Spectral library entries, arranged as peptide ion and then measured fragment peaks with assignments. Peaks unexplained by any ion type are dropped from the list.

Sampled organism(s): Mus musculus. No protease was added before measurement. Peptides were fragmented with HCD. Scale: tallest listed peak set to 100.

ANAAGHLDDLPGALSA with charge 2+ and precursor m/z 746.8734
159.077|8 [y2-18]
177.088|66 [y2]
186.088|14 [b2]
226.119|69 [int(PGA)]
257.125|11 [b3]
272.161|14 [y3-18]
290.172|16 [y3]
339.203|26 [int(LPGA)]
426.236|15 [int(PGALS)]
497.273|11 [y6-18]
515.284|53 [y6]
522.244|11 [b6]
566.774|34 [b12^2]
602.293|49 [b13^2]
635.328|11 [b7]
750.356|8 [b8]
865.382|33 [b9]
950.471|15 [a10]
960.455|8 [b10-18]
978.466|100 [b10]
1132.540|12 [b12]
1203.579|50 [b13]
Confidence: 99%